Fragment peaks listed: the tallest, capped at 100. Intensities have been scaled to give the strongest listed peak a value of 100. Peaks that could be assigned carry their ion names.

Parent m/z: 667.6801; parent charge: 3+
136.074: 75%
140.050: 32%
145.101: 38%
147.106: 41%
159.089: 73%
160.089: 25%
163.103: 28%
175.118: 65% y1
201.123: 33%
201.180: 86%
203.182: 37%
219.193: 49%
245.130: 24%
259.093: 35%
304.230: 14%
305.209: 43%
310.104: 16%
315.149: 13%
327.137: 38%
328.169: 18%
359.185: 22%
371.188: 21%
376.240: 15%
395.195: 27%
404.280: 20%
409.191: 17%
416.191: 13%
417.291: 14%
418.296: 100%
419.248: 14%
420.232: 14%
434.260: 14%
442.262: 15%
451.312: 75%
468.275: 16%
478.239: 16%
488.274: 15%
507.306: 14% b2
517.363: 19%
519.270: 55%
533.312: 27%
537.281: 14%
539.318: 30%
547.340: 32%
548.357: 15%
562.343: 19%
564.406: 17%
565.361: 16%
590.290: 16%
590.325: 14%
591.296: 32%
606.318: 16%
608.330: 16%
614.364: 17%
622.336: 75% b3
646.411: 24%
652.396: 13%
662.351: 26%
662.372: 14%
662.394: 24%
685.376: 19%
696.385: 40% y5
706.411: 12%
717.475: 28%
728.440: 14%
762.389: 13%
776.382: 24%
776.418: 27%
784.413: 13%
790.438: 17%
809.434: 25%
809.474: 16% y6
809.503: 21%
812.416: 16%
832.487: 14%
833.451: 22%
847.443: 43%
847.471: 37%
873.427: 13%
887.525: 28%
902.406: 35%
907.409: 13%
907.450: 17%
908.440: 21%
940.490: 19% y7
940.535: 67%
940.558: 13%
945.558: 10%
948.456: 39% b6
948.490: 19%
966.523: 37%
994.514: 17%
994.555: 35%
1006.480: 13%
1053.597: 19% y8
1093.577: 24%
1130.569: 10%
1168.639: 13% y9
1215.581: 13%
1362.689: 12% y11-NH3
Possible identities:
1. [+304.2054]-TTDPNDIMLNFFLR, low, 45%
2. [+304.2054]-TTDPNDIMLNFFIR, low, 45%
Leucine and isoleucine cannot be told apart here.
Precursor neutral mass: 2000.018 Da

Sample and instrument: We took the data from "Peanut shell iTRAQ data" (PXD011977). Sample from Arachis hypogaea. Recorded for this sample: run type: fraction series; material: shell; extract: high-pH reversed-phase peptide fraction; itraq channels: mixed treatment conditions. The proteins were cleaved with trypsin. Source instrument: TripleTOF 5600.